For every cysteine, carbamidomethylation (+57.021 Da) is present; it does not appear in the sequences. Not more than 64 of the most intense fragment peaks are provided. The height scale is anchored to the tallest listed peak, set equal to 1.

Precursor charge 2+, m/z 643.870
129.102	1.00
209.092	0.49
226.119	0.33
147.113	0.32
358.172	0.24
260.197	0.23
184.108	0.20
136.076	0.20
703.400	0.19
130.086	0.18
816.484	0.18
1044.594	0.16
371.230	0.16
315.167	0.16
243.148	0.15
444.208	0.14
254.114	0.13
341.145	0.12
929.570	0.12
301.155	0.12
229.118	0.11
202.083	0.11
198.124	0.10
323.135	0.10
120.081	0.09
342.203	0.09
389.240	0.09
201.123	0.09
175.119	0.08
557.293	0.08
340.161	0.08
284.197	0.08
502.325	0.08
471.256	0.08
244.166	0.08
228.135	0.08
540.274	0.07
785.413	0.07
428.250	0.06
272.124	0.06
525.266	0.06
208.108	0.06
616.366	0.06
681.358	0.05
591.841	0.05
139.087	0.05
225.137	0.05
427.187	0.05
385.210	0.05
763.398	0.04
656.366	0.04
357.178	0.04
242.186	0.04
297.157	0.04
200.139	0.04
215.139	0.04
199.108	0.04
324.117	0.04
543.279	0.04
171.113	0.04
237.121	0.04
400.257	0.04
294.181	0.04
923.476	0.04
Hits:
#1 NKDIISNIELK | very strong, 99%
Modifications: none; Elemental formula: C56H99N15O19; Bond coverage: 9 of 10; From protein: Glycerophosphoryl diester phosphodiesterase family protein (TDE_0957, Q73P42); Protein positions: 110-120
Fragment ions: y1-H2O (129.102) | y1-NH3 (130.086) | y1 (147.113) | b2-H2O (225.137) | b2-NH3 (226.119) | y2-H2O (242.186) | b2 (243.148) | y2 (260.197) | int. ISN-H2O (297.157) | int. ISN (315.167) | b3-H2O (340.161) | b3-NH3 (341.145) | int. DII (342.203) | int. NIE (357.178) | b3 (358.172) | y3-H2O (371.230) | y3 (389.240) | int. IISN (428.250) | int. SNIE (444.208) | b4 (471.256) | y4 (502.325) | y5 (616.366) | y6 (703.400) | b7 (785.413) | y7 (816.484) | y8 (929.570) | y9 (1044.594)

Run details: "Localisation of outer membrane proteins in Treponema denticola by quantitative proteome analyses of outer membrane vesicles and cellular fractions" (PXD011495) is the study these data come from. The sample was sourced from Treponema denticola ATCC 35405. The sample: strain: ATCC 35405. Enzyme used for proteolysis: trypsin. How were the spectra acquired? On Q Exactive, using HCD.